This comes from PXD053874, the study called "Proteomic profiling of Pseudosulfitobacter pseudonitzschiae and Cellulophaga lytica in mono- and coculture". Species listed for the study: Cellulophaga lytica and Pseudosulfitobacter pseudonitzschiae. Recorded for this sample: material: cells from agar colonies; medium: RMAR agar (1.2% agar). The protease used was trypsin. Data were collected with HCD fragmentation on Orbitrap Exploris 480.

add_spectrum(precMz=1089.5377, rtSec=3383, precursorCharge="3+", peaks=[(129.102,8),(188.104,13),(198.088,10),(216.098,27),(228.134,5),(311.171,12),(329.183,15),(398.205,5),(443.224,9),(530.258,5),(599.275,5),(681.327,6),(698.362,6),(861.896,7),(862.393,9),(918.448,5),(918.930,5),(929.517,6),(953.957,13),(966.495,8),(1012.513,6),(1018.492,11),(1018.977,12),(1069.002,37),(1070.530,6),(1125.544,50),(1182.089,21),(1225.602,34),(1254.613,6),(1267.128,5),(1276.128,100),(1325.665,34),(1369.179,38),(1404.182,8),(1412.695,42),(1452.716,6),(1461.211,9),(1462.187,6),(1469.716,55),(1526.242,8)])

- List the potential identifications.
  1. NTLNSSVTSLITEAISTASTYTEYREQMR 99%

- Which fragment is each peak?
  188.104 [a2], 198.088 [b2-H2O], 216.098 [b2], 228.134 [internal LN], 311.171 [b3-H2O], 329.183 [b3], 443.224 [b4], 530.258 [b5], 599.275 [b6-H2O], 861.896 [y14^2+], 862.393 [y14^2+ iso1], 953.957 [y16^2+], 1069.002 [y18^2+], 1125.544 [y19^2+], 1182.089 [y20^2+], 1225.602 [y21^2+], 1267.128 [y22-H2O^2+], 1276.128 [y22^2+], 1325.665 [y23^2+], 1369.179 [y24^2+], 1404.182 [y25-NH3^2+], 1412.695 [y25^2+], 1461.211 [y26-NH3^2+], 1469.716 [y26^2+]

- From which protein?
  Thioredoxin family protein (Celly_0898, F0RDI2, Cellulophaga lytica), residues 5 to 33.

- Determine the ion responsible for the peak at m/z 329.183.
  The signal at m/z 329.183 corresponds to b3, namely the first 3 residues (NTL), charge 1+.

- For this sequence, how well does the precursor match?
  Taking 1089.5330 as the calculated m/z, the error equals +4.3 ppm.

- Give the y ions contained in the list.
  y14, y16, y18, y19, y20, y21, y22, y23, y24, y25 and y26.